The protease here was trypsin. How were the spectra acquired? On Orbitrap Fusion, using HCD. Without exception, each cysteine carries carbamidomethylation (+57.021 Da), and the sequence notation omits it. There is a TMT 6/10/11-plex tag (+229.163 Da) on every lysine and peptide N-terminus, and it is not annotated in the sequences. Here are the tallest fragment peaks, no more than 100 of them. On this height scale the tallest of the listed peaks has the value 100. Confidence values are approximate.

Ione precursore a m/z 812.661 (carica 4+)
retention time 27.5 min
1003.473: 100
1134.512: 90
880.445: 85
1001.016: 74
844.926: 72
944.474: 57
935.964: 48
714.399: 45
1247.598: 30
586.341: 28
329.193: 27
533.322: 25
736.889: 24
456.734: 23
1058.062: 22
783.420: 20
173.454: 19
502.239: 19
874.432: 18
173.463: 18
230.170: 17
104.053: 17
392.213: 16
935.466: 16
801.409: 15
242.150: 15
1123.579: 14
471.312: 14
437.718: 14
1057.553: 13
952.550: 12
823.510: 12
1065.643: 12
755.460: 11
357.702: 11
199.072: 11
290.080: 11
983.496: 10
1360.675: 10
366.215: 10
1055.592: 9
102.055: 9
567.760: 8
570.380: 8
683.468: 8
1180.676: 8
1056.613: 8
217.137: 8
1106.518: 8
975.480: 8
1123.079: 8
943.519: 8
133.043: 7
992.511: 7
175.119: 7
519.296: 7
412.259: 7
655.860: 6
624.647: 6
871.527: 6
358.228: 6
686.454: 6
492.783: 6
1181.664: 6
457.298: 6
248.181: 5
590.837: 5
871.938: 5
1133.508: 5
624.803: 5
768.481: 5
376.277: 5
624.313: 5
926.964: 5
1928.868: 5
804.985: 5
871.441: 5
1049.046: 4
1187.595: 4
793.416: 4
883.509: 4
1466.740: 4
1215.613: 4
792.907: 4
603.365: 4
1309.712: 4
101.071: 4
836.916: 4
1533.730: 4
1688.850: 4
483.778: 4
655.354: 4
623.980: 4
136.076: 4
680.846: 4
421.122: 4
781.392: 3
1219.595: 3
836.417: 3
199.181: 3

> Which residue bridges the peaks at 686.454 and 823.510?
Here the gap is 137.056, a match for histidine (H) with its residue mass of 137.059.

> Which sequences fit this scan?
QLDQCEMILQASEYEDLEHKPGR
How sure: 0.99

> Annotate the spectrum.
175.119 y1
329.193 y3
686.454 y4
823.510 y5
412.259 y5++
952.550 y6
1065.643 y7
533.322 y7++
590.837 y8++
1309.712 y9
655.354 y9++
736.889 y10++
801.409 y11++
1688.850 y12
844.926 y12++
880.445 y13++
944.474 y14++
1001.016 y15++
1057.553 y16++
1123.079 y17++
1187.595 y18++
358.228 b1
471.312 b2
586.341 b3
714.399 b4
874.432 b5
1003.473 b6
1134.512 b7
1247.598 b8
1360.675 b9
836.417 y12-NH3++
871.441 y13-H2O++
871.938 y13-NH3++
935.466 y14-H2O++
935.964 y14-NH3++
992.511 y15-NH3++
1049.046 y16-NH3++
975.480 a6
1106.518 a7
1219.595 a8
242.150 int. LQ
290.080 int. CE
421.122 int. CEM
101.071 immonium Q
102.055 immonium E
104.053 immonium M
133.043 immonium C(cam)
136.076 immonium Y
230.170 tag ion
836.916 y12-NH3++ iso1
1058.062 y16++ iso1
1123.579 y17++ iso1

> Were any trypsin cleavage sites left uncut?
Zero missed sites.

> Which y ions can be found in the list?
y1, y3, y4, y5, y6, y7, y8, y9, y10, y11, y12, y13, y14, y15, y16, y17 and y18.

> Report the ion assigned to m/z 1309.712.
The peak at m/z 1309.712 comes from y9, that is, the last 9 residues (EDLEHKPGR), charge 1+.